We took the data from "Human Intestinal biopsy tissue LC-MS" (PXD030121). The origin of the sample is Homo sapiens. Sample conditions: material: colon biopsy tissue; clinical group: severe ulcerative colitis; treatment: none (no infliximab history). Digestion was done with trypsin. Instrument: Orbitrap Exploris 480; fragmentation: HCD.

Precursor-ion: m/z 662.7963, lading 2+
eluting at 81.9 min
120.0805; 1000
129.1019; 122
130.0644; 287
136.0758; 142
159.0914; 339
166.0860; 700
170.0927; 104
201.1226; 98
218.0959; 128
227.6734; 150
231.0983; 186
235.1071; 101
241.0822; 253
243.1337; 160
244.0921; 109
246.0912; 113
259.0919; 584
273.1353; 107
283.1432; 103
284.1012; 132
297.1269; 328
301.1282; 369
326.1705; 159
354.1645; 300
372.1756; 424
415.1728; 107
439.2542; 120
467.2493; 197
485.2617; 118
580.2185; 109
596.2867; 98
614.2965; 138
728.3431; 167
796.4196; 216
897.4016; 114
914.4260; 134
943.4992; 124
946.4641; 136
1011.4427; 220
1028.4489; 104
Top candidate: EEILENWNMF
Estimated confidence: almost certain, 99%
Mods: none
Formula: C60H85N13O19S
Monoisotopic mass: 1323.5805 Da
Explained intensity: 77%
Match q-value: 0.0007
Protein: Reticulocalbin-1 (RCN1, Q15293)
Location: 303-312
Taxon: Homo sapiens
Observed mass: 1323.578 Da
Identified fragments: 120.08 (F immonium), 159.09 (W immonium), 166.09 (y1), 218.10 (int NM-28), 231.10 (a2), 241.08 (b2-18), 243.13 (int EI), 244.09 (int EN), 246.09 (int NM), 259.09 (b2), 273.14 (int NW-28), 297.13 (y2), 301.13 (int NW), 354.16 (b3-18), 372.18 (b3), 415.17 (int NWN), 467.25 (b4-18), 485.26 (b4), 580.22 (y4-17), 596.29 (b5-18), 614.30 (b5), 728.34 (b6), 897.40 (b7-17), 914.43 (b7), 1011.44 (b8-17), 1028.45 (b8)